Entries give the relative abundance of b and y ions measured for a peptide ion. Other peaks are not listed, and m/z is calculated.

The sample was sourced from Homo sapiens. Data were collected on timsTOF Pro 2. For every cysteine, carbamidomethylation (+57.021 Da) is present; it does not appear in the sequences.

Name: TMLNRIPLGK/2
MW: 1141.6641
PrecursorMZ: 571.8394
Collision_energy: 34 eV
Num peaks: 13
317.218 5 y3
414.271 100 y4
460.222 5 b4
527.355 27 y5
616.324 53 b5
683.456 40 y6
729.408 34 b6
797.499 12 y7
826.460 27 b7
910.583 36 y8
939.544 36 b8
996.566 61 b9
1041.624 5 y9

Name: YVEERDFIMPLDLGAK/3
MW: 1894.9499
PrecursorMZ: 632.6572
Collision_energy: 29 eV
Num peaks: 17
357.213 48 y7^2
388.255 15 y4
422.733 50 y8^2
503.282 17 y5
526.756 44 b8^2
592.276 37 b9^2
713.419 100 y7
752.895 14 y13^2
792.352 13 b6
817.416 52 y14^2
844.460 33 y8
866.951 62 y15^2
939.421 48 b7
957.544 16 y9
1052.505 28 b8
1104.612 21 y10
1183.545 27 b9

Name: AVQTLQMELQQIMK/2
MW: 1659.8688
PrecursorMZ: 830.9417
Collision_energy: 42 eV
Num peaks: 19
278.153 80 y2
299.171 100 b3
391.237 84 y3
400.219 44 b4
513.303 45 b5
519.296 59 y4
641.362 58 b6
647.354 51 y5
760.439 55 y6
772.402 56 b7
889.481 37 y7
901.445 20 b8
1014.529 32 b9
1020.522 80 y8
1142.587 73 b10
1148.580 93 y9
1261.664 44 y10
1362.712 60 y11
1490.771 27 y12

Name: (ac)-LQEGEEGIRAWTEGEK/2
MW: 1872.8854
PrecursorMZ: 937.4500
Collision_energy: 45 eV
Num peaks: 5
599.267 100 b5
749.346 58 y6
820.384 73 y7
976.485 43 y8
1275.633 59 y11